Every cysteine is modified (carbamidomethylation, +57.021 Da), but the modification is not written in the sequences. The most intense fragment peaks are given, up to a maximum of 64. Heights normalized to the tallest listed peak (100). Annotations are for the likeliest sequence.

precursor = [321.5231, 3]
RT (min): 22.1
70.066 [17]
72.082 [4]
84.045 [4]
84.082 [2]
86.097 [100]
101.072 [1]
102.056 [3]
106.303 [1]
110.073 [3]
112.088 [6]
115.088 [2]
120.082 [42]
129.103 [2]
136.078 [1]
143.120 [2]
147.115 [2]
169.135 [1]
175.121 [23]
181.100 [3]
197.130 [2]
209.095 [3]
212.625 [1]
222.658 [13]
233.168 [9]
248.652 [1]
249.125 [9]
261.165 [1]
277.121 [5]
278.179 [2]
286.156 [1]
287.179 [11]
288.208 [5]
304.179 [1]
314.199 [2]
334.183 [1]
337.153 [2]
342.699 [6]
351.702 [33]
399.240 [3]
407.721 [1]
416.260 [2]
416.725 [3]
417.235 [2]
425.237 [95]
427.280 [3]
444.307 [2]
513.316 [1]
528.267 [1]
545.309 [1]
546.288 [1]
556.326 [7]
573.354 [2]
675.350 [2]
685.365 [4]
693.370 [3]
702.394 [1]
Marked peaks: [(84.045, "imm. E-H2O"), (86.097, "imm. L/I"), (102.056, "imm. E"), (112.088, "imm. R-NH3"), (120.082, "imm. F"), (175.121, "y1+"), (222.658, "y3++"), (233.168, "a2+"), (249.125, "internal FE-CO"), (261.165, "b2+"), (277.121, "internal FE"), (278.179, "y4-H2O++"), (287.179, "y4++"), (314.199, "y2-NH3+"), (342.699, "y5-H2O++"), (351.702, "y5++"), (399.240, "internal ELR"), (416.725, "y6-NH3++"), (425.237, "y6++"), (427.280, "y3-NH3+"), (444.307, "y3+"), (556.326, "y4-NH3+"), (573.354, "y4+"), (685.365, "y5-NH3+"), (702.394, "y5+")]
First choice: LFEELRR
ID confidence: 98%
Modifications: none; Monoisotopic mass: 961.5345 Da; Explained intensity: 84%; Cleavages seen: 5 of 6; Measured neutral mass: 961.547 Da; Termini: one end was not made by the enzyme

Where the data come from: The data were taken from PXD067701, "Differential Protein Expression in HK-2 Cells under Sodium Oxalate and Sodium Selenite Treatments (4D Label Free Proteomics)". Derived from Homo sapiens. Recorded for this sample: strain: HK-2; material: cells. The protease used was trypsin. Note that the data were acquired on Q Exactive with HCD fragmentation.